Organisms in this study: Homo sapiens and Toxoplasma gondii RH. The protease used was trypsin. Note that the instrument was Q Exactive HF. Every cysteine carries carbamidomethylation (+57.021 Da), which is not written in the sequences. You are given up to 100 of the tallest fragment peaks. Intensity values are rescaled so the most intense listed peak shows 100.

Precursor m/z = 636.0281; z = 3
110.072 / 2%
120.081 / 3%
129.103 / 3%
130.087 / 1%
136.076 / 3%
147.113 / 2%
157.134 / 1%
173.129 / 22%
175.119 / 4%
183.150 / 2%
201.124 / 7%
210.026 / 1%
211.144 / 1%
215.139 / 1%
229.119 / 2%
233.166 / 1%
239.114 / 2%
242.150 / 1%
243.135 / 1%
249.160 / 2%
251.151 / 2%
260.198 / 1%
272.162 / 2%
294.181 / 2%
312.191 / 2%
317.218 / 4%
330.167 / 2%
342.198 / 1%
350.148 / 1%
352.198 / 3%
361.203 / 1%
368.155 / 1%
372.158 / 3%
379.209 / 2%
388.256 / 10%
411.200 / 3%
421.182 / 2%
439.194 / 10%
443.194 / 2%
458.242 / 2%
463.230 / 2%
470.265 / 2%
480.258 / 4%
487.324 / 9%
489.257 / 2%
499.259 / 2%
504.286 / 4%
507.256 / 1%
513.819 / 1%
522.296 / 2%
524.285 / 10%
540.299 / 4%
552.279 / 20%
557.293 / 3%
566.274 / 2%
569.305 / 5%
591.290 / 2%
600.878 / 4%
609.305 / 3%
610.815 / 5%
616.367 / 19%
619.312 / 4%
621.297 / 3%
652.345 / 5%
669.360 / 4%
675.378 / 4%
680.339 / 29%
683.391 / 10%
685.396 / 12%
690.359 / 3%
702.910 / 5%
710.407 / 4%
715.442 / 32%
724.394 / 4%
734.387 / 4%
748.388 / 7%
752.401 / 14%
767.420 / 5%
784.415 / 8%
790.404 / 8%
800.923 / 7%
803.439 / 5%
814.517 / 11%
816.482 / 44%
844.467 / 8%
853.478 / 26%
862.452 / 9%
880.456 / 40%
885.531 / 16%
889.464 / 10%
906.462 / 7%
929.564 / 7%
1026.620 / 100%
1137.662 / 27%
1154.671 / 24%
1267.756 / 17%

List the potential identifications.
SLAETHLQPLTVEVAGLK [almost certain, 99%]

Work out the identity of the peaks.
110.07 imm H
129.10 y1-H2O
130.09 y1-NH3
147.11 y1
173.13 a2
183.15 int PL-CO
201.12 b2
211.14 int PL
215.14 int LT
229.12 int VE
239.11 int TH
242.15 int LQ
251.15 int HL
260.20 y2
272.16 b3
294.18 int PLT-H2O
312.19 int PLT
317.22 y3
330.17 int TVE
350.15 int ETH-H2O
352.20 int THL
368.16 int ETH
379.21 int HLQ
388.26 y4
439.19 int AETH
480.26 b9-H2O 2+
487.32 y5
489.26 b9 2+
513.82 y10 2+
540.30 int PLTVE
616.37 y6
621.30 b6-H2O
702.91 y13 2+
715.44 y7
734.39 b7-H2O
752.40 b7
816.48 y8
844.47 y16-H2O 2+
853.48 y16 2+
862.45 b8-H2O
880.46 b8
929.56 y9
1026.62 y10
1137.66 y11-NH3
1154.67 y11
1267.76 y12

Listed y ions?
y1, y2, y3, y4, y5, y6, y7, y8, y9, y10, y11, y12, y13 and y16.

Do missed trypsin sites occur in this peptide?
None.

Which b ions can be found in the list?
b2, b3, b7, b8 and b9.

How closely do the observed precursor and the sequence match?
The error is +2.8 ppm, given a calculated m/z of 636.0263.